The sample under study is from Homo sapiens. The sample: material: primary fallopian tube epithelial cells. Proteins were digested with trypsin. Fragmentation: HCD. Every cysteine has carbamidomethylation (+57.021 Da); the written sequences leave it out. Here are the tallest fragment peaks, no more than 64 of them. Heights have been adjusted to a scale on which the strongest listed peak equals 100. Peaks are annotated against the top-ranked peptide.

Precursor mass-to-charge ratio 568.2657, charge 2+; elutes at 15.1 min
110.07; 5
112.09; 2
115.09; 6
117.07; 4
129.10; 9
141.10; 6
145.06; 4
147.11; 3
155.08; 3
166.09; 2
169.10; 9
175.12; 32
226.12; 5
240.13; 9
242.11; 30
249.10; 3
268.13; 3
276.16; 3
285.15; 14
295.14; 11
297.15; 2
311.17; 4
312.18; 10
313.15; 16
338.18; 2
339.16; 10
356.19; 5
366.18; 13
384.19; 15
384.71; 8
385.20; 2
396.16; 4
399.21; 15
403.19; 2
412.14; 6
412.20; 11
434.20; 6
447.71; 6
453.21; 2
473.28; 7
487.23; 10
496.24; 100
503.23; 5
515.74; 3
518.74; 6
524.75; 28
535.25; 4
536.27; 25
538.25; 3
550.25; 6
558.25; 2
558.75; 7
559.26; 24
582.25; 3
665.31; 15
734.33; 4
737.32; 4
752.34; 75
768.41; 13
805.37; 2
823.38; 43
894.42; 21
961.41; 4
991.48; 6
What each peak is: y1 = 175.12, y2 = 312.18, y3 = 399.21, y4 = 536.27, y5 = 665.31, y6 = 752.34, y7 = 823.38, y8 = 894.42, y8(2+) = 447.71, y9 = 991.48, y9(2+) = 496.24, y10(2+) = 524.75, b2 = 145.06, b3 = 242.11, b4 = 313.15, b5 = 384.19, b8 = 737.32, b10 = 961.41, y6-H2O = 734.33, y7-H2O = 805.37, y7-H2O(2+) = 403.19, y9-H2O(2+) = 487.23, y10-H2O(2+) = 515.74, b4-H2O = 295.14, b5-H2O = 366.18, b6-H2O = 453.21, b7-H2O = 582.25, a2 = 117.07, a4 = 285.15, a5 = 356.19, prec-H2O(2+) = 559.26, int. PA-CO = 141.10, int. GP = 155.08, int. PA = 169.10, int. GPA = 226.12, int. PAA = 240.13, int. GPAA = 297.15, imm(H) = 110.07, imm(R-NH3) = 112.09
Best match: SGPAASEHSHR, 99%
PTMs: none
Chemical formula: C45H70N18O17
Precursor mass error: +0.2 ppm
Protein's organism: Homo sapiens
Residues the ladder does not order: none